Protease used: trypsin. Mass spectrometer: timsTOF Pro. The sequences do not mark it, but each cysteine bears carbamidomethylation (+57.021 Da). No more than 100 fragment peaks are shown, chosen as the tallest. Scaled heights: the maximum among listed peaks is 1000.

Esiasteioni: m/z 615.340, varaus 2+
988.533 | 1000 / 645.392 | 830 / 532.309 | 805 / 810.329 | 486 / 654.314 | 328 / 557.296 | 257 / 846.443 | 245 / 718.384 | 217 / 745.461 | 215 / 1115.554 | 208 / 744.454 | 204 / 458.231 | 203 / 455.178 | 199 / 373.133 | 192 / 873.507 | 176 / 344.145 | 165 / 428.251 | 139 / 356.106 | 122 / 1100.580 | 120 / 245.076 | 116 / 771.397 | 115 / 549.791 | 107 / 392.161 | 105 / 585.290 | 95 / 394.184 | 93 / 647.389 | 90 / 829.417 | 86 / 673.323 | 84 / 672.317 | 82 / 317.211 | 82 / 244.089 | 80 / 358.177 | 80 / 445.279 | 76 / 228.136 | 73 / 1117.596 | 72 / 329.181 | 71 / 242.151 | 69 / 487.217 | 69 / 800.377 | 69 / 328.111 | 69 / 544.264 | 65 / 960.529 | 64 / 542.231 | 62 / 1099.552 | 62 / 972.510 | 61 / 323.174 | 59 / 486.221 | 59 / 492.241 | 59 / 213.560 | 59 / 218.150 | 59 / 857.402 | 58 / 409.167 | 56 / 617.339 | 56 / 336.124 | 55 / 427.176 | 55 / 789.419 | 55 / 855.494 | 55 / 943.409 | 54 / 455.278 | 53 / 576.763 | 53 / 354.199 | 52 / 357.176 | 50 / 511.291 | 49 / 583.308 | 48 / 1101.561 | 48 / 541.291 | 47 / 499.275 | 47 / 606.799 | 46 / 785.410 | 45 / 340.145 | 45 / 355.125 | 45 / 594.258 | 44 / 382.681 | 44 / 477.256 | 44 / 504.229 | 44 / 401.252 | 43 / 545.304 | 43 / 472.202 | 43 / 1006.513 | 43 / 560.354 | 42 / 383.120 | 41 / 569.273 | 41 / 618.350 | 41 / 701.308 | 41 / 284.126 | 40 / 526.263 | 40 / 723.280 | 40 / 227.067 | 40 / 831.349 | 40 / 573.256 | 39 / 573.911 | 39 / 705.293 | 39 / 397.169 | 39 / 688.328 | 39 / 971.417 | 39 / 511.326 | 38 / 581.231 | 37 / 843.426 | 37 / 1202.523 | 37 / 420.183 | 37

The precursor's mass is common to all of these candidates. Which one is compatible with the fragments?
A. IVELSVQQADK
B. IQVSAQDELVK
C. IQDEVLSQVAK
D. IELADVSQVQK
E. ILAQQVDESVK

C = IQDEVLSQVAK. Ion matches (b and y): 1 for A, 3 for B, 12 for C, 0 for D and 0 for E.

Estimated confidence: 99%
Interpreted peaks:
y2: 218.150
y4: 445.279
y5: 532.309
y6: 645.392
y7: 744.454
y8: 873.507
y9: 988.533
b2: 242.151
b3: 357.176
b4: 486.221
b5: 585.290
b7: 785.410
y4-17: 428.251
y8-18: 855.494
y10-17: 1099.552
y10-18^2: 549.791
b3-17: 340.145
a3: 329.181
a5: 557.296
internal DEV: 344.145
internal QDEV: 472.202
Likely co-fragmented peptide: VGILGATGTVGQR, charge 2, m/z 614.85; its peaks: b6 511.326, y6 617.339, y7 718.384, y8 789.419, y9 846.443